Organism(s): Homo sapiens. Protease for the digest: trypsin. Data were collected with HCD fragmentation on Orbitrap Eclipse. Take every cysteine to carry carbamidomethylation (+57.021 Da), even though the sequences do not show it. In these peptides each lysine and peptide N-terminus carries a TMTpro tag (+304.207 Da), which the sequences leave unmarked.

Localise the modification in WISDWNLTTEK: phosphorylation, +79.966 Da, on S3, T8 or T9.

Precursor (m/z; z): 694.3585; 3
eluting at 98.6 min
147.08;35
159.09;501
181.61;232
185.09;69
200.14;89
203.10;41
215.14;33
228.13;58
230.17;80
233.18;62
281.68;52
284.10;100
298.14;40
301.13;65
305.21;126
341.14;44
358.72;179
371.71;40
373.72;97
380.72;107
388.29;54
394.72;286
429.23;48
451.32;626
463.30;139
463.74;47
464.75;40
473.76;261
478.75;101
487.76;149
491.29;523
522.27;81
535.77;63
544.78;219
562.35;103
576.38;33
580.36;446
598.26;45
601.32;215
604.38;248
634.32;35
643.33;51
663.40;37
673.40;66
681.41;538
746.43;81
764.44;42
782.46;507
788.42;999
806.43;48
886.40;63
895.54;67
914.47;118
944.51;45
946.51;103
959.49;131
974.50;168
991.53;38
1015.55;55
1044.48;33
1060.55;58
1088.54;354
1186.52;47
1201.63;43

S3 accounts for y4 at 782.46, b4 at 886.40 and y5 at 895.54, which T8 cannot do. Modification at S3 explains y3 at 681.41, y4 at 782.46 and y5 at 895.54; modification at T9 does not. The site of modification is S3; the peptide is WIS[Phospho]DWNLTTEK.

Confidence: high
Matched peaks:
imm W 159.09
int(TT-H2O) 185.09
int(NL-CO) 200.14
int(TT) 203.10
int(LT) 215.14
int(NL) 228.13
y2-H2O²⁺ 281.68
int(WN) 301.13
tag ion 305.21
y1 451.32
a1 463.30
b1 491.29
y2-H2O 562.35
a2 576.38
y2 580.36
b2 604.38
y3-H2O 663.40
b3-H3PO4 673.40
y3 681.41
y4-H2O 764.44
y4 782.46
b4-H3PO4 788.42
b4 886.40
y5 895.54
b5-H3PO4 974.50
b6-H3PO4 1088.54
b6 1186.52
b7-H3PO4 1201.63